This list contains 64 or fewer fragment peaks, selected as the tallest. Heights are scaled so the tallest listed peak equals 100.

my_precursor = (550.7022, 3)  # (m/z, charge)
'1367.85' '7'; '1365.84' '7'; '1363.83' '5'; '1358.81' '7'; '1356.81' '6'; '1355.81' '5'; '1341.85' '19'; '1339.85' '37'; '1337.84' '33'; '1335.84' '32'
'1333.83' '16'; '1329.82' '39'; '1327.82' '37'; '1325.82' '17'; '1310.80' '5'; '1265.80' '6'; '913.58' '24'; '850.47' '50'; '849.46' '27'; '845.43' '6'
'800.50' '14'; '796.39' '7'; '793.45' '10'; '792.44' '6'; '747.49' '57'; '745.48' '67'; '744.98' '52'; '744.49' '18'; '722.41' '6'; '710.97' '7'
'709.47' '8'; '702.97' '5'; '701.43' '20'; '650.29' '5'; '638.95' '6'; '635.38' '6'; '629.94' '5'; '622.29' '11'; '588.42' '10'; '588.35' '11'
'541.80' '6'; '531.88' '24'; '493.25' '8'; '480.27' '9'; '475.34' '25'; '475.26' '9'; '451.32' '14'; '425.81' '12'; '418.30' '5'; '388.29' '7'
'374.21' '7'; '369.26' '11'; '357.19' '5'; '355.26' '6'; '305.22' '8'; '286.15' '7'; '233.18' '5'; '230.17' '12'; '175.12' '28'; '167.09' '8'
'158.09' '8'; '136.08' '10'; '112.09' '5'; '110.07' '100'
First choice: [TMTpro]-K[TMTpro]LVIITAGAR (confidence 99%)
Mods: a TMTpro tag on the N-terminus and a TMTpro tag on K1
Chemical formula: C63[13C]14H138N16[15N]4O18
Calculated mass: 1649.0849 Da
Intensity explained: 23%
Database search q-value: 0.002
Protein: L-lactate dehydrogenase A chain (LDHA, P00338)
Protein's organism: Homo sapiens
Order taken from the database: A7-G8
Fragment matches: y(1) (175.12); b(3)²⁺ (475.34); b(4)²⁺ (531.88); y(9) (913.58); y(7) (701.43); y(8) (800.50); b(2)²⁺ (425.81); y(6) (588.35); b(1)²⁺ (369.26); b(5)²⁺ (588.42); y(5) (475.26); whole tag (305.22); y(1)-NH3 (158.09); y(3)-NH3 (286.15); y(4) (374.21); b(6)²⁺ (638.95); y(4)-NH3 (357.19); b(6)-H2O²⁺ (629.94); b(8)²⁺ (702.97); immonium R-NH3 (112.09)

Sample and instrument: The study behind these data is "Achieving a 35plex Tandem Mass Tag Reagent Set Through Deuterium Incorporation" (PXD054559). The sample was taken from Homo sapiens. Sample details: material: cells. Proteolysis: trypsin. Fragmentation was done with HCD.